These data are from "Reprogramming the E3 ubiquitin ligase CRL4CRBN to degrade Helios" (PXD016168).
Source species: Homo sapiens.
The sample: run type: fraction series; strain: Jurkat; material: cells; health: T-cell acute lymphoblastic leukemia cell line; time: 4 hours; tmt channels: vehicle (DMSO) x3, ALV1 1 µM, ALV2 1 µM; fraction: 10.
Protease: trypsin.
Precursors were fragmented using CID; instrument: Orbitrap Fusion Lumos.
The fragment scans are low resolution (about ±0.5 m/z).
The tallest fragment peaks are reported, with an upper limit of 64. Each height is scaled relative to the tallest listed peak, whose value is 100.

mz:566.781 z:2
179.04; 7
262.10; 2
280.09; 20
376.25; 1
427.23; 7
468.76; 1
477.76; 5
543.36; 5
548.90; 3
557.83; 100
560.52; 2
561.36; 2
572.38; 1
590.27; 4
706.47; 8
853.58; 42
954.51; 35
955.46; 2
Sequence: [TMT6plex]-ALEYFTC[Carbamidomethyl], 98%
PTMs: a TMT 6/10/11-plex tag on the N-terminus and carbamidomethylation on C7
Molecular formula: C49[13C]4H78N9[15N]O15S
Calculated monoisotopic mass: 1131.5473 Da
Source protein: Superkiller complex protein 3 (SKIC3, Q6PGP7)
Position in protein: 699-705
Cleavage: one end was not made by the enzyme
Order not fixed by the main ion series: A1-E3
Ion assignments: p-18^2+ at 557.83, b5 at 853.58, b6 at 954.51, y2 at 280.09, b4 at 706.47, y1 at 179.04, y3 at 427.23, b3 at 543.36, y4 at 590.27, b6 13C at 955.46, y2-18 at 262.10